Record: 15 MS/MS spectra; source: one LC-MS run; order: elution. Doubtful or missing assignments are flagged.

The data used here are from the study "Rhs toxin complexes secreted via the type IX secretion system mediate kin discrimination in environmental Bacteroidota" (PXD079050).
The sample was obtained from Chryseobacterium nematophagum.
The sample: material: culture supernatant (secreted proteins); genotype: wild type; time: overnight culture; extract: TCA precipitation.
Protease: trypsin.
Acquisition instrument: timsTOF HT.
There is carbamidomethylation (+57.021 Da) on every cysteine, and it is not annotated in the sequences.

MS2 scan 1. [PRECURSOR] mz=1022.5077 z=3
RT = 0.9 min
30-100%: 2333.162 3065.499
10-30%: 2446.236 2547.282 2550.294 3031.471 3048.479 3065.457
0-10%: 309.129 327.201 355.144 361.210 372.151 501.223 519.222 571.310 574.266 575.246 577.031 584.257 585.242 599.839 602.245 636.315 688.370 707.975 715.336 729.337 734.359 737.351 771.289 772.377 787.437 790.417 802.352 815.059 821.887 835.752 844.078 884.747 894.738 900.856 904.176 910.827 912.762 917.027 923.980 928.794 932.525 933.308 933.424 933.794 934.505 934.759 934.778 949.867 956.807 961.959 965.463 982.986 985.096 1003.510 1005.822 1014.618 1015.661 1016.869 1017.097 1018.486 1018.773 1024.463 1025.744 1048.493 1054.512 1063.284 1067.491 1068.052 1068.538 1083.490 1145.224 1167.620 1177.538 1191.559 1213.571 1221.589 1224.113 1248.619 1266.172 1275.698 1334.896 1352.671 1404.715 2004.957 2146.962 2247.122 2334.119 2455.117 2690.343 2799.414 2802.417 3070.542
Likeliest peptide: EAGNFTISLEGTEGLFSNGQAIYLYDKK, possible
Peak labels:
ion	m/z
b4	372.151
b5	519.222
y9++	571.310
b7-H2O	715.336
y25++	1404.715
y21	2333.162
y22	2446.236
y23	2547.282
parent	3065.499

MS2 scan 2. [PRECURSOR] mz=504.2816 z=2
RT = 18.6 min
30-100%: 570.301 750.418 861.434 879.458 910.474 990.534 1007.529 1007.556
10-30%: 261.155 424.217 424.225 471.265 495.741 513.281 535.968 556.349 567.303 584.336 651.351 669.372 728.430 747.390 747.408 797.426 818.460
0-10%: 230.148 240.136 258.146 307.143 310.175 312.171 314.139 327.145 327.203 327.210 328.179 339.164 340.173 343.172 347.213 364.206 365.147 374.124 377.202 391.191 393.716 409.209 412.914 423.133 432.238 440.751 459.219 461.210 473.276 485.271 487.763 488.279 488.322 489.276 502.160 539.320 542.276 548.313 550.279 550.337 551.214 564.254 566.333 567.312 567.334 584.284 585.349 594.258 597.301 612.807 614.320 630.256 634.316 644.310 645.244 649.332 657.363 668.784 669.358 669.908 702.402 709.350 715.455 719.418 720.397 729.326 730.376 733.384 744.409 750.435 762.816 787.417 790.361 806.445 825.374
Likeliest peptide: KEVNLYNK, confident
Peak labels:
ion	m/z
a2	230.148
b2-H2O	240.136
b2	258.146
y2	261.155
VNL internal	327.203
y3	424.217
b4	471.265
a5	556.349
b5-H2O	566.333
b5-NH3	567.312
b5	584.336
y5-NH3	634.316
y5	651.351
b6-NH3	730.376
y6-NH3	733.384
b6	747.408
y6	750.418
b7	861.434
y7	879.458
parent	1007.556

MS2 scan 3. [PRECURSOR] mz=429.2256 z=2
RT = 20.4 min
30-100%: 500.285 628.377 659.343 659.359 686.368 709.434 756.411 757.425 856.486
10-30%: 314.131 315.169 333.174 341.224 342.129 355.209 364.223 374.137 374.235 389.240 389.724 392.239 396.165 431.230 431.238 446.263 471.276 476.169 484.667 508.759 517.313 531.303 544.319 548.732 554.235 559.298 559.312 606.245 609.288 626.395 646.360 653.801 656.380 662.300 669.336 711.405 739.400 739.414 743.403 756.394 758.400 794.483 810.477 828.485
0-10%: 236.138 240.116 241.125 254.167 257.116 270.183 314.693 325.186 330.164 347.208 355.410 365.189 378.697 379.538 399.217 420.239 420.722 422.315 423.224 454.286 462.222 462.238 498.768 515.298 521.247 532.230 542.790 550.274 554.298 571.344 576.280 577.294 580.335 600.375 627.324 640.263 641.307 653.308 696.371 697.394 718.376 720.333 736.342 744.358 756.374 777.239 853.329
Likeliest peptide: TPDIANAR, probable
Peak labels:
ion	m/z
b3	314.131
y7++	378.697
parent-NH3++	420.722
y4	431.238
y5	544.319
y6	659.343
y7	756.394

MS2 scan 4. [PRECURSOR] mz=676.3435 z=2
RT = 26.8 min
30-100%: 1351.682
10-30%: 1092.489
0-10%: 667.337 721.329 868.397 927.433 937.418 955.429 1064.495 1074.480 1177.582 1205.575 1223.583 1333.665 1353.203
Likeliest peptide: RDSGGFTFSHIK, probable
Peak labels:
ion	m/z
parent-H2O++	667.337
b7	721.329
b8	868.397
a9	927.433
b9-H2O	937.418
b9	955.429
a10	1064.495
b10-H2O	1074.480
b10	1092.489
a11	1177.582
b11	1205.575
parent	1351.682

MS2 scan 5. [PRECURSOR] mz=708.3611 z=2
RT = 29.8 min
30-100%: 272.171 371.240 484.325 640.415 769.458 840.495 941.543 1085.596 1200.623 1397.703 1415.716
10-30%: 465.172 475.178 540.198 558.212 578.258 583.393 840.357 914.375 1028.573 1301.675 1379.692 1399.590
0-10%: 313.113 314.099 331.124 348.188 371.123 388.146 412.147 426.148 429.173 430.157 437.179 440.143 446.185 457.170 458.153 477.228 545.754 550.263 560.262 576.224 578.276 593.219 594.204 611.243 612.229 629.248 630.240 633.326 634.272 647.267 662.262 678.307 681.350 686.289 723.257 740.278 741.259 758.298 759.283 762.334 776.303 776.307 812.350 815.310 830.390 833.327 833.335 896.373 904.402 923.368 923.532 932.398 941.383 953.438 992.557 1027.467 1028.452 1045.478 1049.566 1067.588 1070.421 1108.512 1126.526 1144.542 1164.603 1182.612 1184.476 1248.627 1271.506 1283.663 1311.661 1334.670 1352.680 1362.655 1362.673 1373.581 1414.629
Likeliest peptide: NTDGSTAEGVIVPR, confident
Peak labels:
ion	m/z
y2	272.171
b3-H2O	313.113
b3-NH3	314.099
b3	331.124
b4-NH3	371.123
y3	371.240
b4	388.146
b5-H2O	457.170
b5-NH3	458.153
b5	475.178
y4	484.325
b6-H2O	558.212
b6	576.224
y5	583.393
b7-H2O	629.248
b7-NH3	630.240
y6	640.415
b7	647.267
b8-H2O	758.298
b8-NH3	759.283
y7	769.458
b8	776.307
b9-H2O	815.310
b9	833.327
y8	840.495
a10	904.402
y9-H2O	923.532
b10	932.398
y9	941.543
b11-H2O	1027.467
b11-NH3	1028.452
y10	1028.573
b11	1045.478
y11-H2O	1067.588
y11	1085.596
b12	1144.542
y12-H2O	1182.612
y12	1200.623
y13-H2O	1283.663
y13	1301.675
parent	1415.716

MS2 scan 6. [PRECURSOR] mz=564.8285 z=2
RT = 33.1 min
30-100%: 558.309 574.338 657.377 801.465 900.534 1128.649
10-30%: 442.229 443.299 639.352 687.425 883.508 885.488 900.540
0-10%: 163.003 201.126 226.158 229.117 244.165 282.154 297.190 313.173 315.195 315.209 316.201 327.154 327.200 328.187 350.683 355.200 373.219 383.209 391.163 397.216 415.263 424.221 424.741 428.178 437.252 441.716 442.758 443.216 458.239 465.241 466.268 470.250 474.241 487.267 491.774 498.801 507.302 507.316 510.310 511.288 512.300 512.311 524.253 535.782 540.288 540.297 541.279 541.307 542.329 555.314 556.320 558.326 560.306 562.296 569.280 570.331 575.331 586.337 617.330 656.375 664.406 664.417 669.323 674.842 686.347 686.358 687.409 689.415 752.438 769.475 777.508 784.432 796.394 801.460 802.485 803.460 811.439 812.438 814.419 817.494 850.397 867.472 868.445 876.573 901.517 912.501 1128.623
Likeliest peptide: DIVNIMKAPK, confident
Peak labels:
ion	m/z
a2	201.126
b2	229.117
y2	244.165
y3-H2O	297.190
b3	328.187
b4-H2O	424.221
b4	442.229
y4	443.299
NIMK internal	487.267
b9++	491.774
y9-NH3++	498.801
y9++	507.316
b5	555.314
y5	574.338
b6-NH3	669.323
b6	686.358
y6	687.425
y7-NH3	784.432
y7	801.465
b8-H2O	867.472
y8-NH3	883.508
b8	885.488
y8	900.534
parent	1128.649

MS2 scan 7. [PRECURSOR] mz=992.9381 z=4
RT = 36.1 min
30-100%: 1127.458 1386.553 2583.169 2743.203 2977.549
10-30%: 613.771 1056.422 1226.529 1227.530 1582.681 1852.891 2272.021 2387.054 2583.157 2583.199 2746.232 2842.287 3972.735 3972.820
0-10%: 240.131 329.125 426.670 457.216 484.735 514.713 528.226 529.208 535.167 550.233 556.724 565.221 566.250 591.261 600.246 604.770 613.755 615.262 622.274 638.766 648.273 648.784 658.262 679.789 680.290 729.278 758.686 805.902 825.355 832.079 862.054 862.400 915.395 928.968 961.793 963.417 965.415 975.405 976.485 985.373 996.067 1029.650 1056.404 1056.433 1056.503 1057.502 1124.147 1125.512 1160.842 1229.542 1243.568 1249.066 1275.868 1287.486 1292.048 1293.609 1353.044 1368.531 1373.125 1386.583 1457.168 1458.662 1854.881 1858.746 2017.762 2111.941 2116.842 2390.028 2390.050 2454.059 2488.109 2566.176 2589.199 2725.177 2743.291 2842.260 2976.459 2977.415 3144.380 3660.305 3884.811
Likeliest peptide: GFHEEPQCAAVCPVDCCVPDEDHVESEEALLNKK, probable
Peak labels:
ion	m/z
PQCAA internal	528.226
VDCC internal	535.167
b5	600.246
b11-H2O++	604.770
b11++	613.771
b7	825.355
y17++	976.485
b8	985.373
b9	1056.422
y18++	1056.503
b10	1127.458
b11	1226.529
b11 isotope	1227.530
y21++	1243.568
b12	1386.553
y25++	1457.168
b14	1582.681
y16	1852.891
b17	2017.762
b18	2116.842
y19	2272.021
y20	2387.054
y22-NH3	2566.176
y22	2583.169
y23-H2O	2725.177
y23	2743.203
y24	2842.260
y27	3144.380

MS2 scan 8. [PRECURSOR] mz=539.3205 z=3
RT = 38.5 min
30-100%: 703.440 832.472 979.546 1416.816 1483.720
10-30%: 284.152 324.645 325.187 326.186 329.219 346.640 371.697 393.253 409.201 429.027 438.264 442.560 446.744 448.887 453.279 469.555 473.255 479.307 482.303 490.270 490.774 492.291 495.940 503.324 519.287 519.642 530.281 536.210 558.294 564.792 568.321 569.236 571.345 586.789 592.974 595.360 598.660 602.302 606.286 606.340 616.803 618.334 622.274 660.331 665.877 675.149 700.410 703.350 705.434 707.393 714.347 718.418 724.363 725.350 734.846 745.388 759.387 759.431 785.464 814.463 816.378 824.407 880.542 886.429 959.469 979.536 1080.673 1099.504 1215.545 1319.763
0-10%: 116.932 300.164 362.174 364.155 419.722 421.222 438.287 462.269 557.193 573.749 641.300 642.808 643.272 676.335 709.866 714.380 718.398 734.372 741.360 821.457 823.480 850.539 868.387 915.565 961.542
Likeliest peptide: AKPNLIFESIKIDK, probable
Peak labels:
ion	m/z
PNL internal	325.187
SIK internal	329.219
FES internal	364.155
y8++	490.270
y8++ isotope	490.774
y4	503.324
y6	703.440
PNLIFE internal	714.380
y7-H2O	814.463
y7	832.472
y8-H2O	961.542
y8	979.546
y11	1319.763
y12	1416.816

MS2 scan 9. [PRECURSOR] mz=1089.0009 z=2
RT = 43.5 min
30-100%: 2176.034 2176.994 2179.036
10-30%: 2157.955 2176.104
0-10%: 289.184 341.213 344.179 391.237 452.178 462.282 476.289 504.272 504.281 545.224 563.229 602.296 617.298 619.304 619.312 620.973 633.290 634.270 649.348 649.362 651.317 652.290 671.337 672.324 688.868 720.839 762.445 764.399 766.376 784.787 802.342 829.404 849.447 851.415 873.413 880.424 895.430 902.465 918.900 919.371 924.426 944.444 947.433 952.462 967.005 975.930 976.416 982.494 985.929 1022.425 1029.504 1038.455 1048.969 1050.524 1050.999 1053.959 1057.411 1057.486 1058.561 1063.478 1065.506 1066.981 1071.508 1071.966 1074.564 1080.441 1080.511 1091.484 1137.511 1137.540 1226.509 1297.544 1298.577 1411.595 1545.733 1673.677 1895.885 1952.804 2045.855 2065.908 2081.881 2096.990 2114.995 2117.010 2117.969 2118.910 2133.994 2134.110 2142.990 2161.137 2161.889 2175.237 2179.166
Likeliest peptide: LLNYDFNCANGMIM[Oxidation]NTAAK, probable
Peak labels:
ion	m/z
y3	289.184
b3	341.213
a4	476.289
b4	504.281
b5	619.312
y6-H2O	633.290
y6	651.317
y7	764.399
b6	766.376
b7	880.424
y8	895.430
y16++	918.900
y9	952.462
y17++	975.930
b8-H2O	1022.425
y11	1137.540
y12	1297.544
y13	1411.595
y15	1673.677
y18-H2O	2045.855
parent	2176.994

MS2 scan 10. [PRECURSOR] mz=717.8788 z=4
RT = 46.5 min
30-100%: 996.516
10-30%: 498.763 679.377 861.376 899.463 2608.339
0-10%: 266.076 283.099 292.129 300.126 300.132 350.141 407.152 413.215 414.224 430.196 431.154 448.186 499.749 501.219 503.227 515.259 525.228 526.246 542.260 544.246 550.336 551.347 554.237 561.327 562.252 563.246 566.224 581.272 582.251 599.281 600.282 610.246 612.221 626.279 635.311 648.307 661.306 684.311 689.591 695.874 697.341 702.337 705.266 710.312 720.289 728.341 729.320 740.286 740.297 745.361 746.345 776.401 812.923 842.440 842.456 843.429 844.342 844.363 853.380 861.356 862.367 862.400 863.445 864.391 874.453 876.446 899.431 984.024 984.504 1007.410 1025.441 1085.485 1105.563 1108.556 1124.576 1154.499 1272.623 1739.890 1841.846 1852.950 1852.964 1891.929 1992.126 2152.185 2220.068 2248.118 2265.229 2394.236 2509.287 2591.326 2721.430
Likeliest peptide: FLVDENGKLIDSFVSTTKPTDEAITK, probable
Peak labels:
ion	m/z
y5	561.327
y13++	695.874
y15++	812.923
y8	874.453
y21-NH3++	1124.576
y16	1739.890
y17	1852.950
y21	2265.229
y22	2394.236
y23	2509.287
y24-NH3	2591.326
y24	2608.339
y25	2721.430

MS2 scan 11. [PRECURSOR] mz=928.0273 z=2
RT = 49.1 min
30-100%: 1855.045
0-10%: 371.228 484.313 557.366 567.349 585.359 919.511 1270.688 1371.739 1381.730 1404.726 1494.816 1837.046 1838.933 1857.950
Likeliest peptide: KIELTPEINVDEILTK, probable
Peak labels:
ion	m/z
b3	371.228
b4	484.313
a5	557.366
b5-H2O	567.349
b5	585.359
parent-NH3++	919.511
y11	1270.688
y12	1371.739
b12	1381.730
b13	1494.816
parent	1855.045

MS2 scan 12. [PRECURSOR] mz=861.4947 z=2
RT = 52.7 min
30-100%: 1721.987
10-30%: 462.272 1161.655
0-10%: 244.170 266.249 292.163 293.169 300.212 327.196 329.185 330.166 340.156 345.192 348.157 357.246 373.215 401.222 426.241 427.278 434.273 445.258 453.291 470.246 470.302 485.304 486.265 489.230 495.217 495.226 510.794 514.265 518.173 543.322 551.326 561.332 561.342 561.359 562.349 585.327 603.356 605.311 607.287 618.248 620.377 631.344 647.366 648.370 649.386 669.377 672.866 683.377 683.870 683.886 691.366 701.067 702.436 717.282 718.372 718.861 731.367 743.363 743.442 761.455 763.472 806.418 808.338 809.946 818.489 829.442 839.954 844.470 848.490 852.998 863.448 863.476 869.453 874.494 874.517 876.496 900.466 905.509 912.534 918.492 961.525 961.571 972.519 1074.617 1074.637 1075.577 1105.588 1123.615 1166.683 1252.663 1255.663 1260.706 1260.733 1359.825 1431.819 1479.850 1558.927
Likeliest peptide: YKAVVSLSGFAEIIPK, confident
Peak labels:
ion	m/z
y2	244.170
b2	292.163
b3-H2O	345.192
FAE internal	348.157
y3	357.246
b4	462.272
b5-H2O	543.322
b5	561.342
a6	620.377
b6-NH3	631.344
b6	648.370
b13++	683.377
b7-H2O	743.442
b7	761.455
b8	848.490
parent-NH3++	852.998
y8	874.494
b9	905.509
y9	961.525
y10	1074.617
b11-H2O	1105.588
b11	1123.615
y11	1161.655
b12	1252.663
y12	1260.733
y15	1558.927
parent	1721.987

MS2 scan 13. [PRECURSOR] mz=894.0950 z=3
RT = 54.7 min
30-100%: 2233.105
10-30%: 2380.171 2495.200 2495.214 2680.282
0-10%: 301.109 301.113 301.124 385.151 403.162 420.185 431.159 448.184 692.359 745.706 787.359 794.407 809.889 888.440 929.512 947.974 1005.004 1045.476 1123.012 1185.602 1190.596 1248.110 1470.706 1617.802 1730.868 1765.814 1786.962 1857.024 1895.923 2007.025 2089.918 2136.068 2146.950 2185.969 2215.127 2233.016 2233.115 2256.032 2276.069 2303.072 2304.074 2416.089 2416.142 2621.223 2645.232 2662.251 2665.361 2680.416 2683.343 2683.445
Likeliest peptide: ANDFPEIYLFYGESDKVLSGSNSK, probable
Peak labels:
ion	m/z
b3	301.113
b4-NH3	431.159
b4	448.184
y7	692.359
b7	787.359
y21++	1190.596
y22++	1248.110
y14	1470.706
y15	1617.802
y16	1730.868
y18	2007.025
y19	2136.068
y20-H2O	2215.127
y20	2233.105
y21	2380.171
y22	2495.200
parent	2680.282

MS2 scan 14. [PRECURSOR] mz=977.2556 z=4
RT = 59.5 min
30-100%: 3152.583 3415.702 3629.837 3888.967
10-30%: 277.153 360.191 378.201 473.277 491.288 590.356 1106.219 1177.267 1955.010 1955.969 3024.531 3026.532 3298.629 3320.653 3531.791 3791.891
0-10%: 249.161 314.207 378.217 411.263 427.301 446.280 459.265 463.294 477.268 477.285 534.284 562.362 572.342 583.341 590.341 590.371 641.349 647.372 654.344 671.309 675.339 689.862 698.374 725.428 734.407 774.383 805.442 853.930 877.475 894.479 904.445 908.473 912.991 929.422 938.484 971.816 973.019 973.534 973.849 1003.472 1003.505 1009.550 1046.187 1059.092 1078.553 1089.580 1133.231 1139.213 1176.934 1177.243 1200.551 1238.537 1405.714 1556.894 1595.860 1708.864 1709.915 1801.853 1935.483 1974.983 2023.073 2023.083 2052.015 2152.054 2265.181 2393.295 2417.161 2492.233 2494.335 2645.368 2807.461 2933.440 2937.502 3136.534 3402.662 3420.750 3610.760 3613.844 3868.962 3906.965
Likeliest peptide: LYTLVYESEENATKIEQALNFAYKNPAASITASQK, probable
Peak labels:
ion	m/z
a2	249.161
b2	277.153
TLV internal	314.207
b3-H2O	360.191
b3	378.201
a4	463.294
b4-H2O	473.277
YTLV internal	477.268
b4	491.288
y5	534.284
a5	562.362
b5-H2O	572.342
b5	590.356
y6	647.372
y7	734.407
y8	805.442
y10	973.534
y30+++	1106.219
y32+++	1176.934
y32+++ isotope	1177.267
y19	2023.073
y21	2265.181
y22	2393.295
y23	2494.335
b25	2933.440
y27	2937.502
y28	3024.531
y29-NH3	3136.534
y30-H2O	3298.629
y31	3415.702
y33	3629.837

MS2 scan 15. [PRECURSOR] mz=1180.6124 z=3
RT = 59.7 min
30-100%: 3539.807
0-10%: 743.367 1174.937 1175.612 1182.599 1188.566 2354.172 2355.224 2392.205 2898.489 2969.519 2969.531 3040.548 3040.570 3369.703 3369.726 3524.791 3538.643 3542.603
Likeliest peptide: GLGNGTAATPFIVTNEITDSYTVLPGDDYIRLR, possible
Peak labels:
ion	m/z
b9	743.367
parent-NH3+++	1174.937
y25	2898.489
y26	2969.531
y27	3040.570
y31	3369.703
parent	3539.807